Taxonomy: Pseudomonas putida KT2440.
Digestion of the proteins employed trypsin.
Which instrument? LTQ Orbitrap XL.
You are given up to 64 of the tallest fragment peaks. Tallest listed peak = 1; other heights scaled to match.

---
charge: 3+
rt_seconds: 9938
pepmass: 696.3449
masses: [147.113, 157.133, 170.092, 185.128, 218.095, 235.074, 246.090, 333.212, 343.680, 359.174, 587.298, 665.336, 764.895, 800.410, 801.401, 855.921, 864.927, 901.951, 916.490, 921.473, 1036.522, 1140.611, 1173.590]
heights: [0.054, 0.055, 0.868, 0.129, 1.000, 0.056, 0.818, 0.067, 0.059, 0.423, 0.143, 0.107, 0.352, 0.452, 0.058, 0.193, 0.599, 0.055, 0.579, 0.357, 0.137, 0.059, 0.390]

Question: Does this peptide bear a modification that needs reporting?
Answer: No modifications to list.

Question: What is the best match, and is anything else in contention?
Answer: NMIEAGAAGVHFEDQLASVK (confidence 90%)

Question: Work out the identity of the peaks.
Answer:
- 147.113: y1
- 333.212: y3
- 1036.522: y9
- 1173.590: y10
- 587.298: y10^2+
- 665.336: y12^2+
- 764.895: y15^2+
- 800.410: y16^2+
- 864.927: y17^2+
- 921.473: y18^2+
- 246.090: b2
- 359.174: b3
- 855.921: y17-H2O^2+
- 218.095: a2
- 157.133: int(LA-CO)
- 185.128: int(LA)